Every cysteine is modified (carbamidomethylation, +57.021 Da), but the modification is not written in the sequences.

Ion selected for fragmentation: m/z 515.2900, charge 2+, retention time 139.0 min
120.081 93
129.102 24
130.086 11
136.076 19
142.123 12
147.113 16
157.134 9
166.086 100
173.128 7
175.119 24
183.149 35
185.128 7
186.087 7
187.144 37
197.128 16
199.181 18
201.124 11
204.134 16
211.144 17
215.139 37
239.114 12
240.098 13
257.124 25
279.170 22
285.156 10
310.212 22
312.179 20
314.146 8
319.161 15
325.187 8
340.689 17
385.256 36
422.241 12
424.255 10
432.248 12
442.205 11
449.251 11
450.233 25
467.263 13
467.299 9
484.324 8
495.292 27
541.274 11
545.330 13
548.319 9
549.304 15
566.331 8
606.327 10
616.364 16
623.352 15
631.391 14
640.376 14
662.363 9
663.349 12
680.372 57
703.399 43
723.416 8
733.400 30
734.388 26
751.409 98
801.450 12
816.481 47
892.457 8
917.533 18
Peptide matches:
1. QQPIVGGAIF (0.99)
Mods: none; Share of listed intensity explained: 56%; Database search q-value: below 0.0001; Measured neutral mass: 1028.565 Da; Residues whose order the peaks leave open: P3-I4
Assigned peaks:
- y1, 166.086
- y2, 279.170
- b2, 257.124
- b4, 467.263
- b5, 566.331
- b6, 623.352
- b7, 680.372
- b8, 751.409
- b2-H2O, 239.114
- b2-NH3, 240.098
- b4-H2O, 449.251
- b4-NH3, 450.233
- b5-H2O, 548.319
- b5-NH3, 549.304
- b6-NH3, 606.327
- b7-H2O, 662.363
- b7-NH3, 663.349
- b8-H2O, 733.400
- b8-NH3, 734.388
- a8, 723.416
- internal AI-CO, 157.134
- internal PI-CO, 183.149
- internal AI, 185.128
- internal GGA, 186.087
- internal PI, 211.144
- internal VGGA, 285.156
- internal PIV, 310.212
- internal PIVGG, 424.255
- internal PIVGGA, 495.292
- imm. F, 120.081

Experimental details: Experimental condition: organism: human gut microbiota; material: fecal microbes (stool). The enzyme used for digestion was trypsin. Measured on Orbitrap Fusion (HCD).